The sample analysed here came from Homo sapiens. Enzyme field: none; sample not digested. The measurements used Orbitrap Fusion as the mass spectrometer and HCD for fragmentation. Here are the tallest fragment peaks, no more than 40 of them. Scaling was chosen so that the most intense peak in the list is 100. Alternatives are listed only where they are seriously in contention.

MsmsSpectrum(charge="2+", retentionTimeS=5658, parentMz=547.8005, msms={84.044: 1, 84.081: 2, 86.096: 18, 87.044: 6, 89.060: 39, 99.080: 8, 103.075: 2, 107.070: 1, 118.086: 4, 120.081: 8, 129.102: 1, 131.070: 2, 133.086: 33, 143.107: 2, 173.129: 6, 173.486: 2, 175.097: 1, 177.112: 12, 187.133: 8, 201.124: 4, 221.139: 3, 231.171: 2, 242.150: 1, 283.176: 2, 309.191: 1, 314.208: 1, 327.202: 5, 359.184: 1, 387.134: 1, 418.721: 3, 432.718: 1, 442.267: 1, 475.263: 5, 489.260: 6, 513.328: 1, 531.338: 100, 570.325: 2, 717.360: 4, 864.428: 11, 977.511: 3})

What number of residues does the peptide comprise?
Residue count: 9.

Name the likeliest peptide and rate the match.
SLLQQM(ox)FIV
Chance of being right: 99%

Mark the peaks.
y1 +V 118.086 | y2 +I 231.171 | b2 +SL 201.124 | b3 +L 314.208 | b4 +Q 442.267 | b5 +Q 570.325 | b6 +M(ox) 717.360 | b7 +F 864.428 | b8 +I 977.511 | a2 173.129 | imm. Q-NH3 84.044 | imm. L/I 86.096 | imm. F 120.081

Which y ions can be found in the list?
y1 and y2.

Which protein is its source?
DCC-interacting protein 13-beta (APPL2, Q8NEU8), residues 488 to 496.

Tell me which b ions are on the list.
b2, b3, b4, b5, b6, b7 and b8.